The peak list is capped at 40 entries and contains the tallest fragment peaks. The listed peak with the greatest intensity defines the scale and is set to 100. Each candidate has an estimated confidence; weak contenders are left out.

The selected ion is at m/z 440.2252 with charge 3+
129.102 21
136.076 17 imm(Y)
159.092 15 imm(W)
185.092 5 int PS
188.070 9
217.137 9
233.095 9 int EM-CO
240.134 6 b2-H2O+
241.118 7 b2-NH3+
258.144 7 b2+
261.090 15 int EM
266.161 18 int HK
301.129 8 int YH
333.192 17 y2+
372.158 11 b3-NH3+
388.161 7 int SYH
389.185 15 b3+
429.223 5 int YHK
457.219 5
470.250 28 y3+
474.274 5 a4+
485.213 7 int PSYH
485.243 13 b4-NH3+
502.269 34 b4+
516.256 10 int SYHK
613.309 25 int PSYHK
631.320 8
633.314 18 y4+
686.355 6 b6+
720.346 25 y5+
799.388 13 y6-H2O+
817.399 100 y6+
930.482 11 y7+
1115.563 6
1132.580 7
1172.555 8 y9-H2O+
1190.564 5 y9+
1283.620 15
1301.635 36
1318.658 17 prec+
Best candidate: KEMLPSYHKW (0.99)
Modified residues: none | Chemical formula: C62H91N15O15S | Monoisotopic mass: 1317.6540 Da | Matched intensity: 81% | Backbone bonds with an ion: 8 of 9 | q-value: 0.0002 | Source protein: Nucleoporin NUP188 (NUP188, Q5SRE5) | Residues: 712-721 | Protein's organism: Homo sapiens

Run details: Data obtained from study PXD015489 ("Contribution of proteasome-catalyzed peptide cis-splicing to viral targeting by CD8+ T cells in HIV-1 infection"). Sampled organism(s): Homo sapiens. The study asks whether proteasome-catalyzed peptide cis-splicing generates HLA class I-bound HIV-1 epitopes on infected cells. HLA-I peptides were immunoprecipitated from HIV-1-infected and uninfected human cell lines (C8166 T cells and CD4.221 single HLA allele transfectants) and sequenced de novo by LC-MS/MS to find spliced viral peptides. The sample: strain: C8166; material: T cell line cells; treatment: uninfected; extract: HLA class I-bound peptides (W6/32 immunoprecipitation). Prep note: protease digestion skipped. Instrument: Orbitrap Fusion Lumos.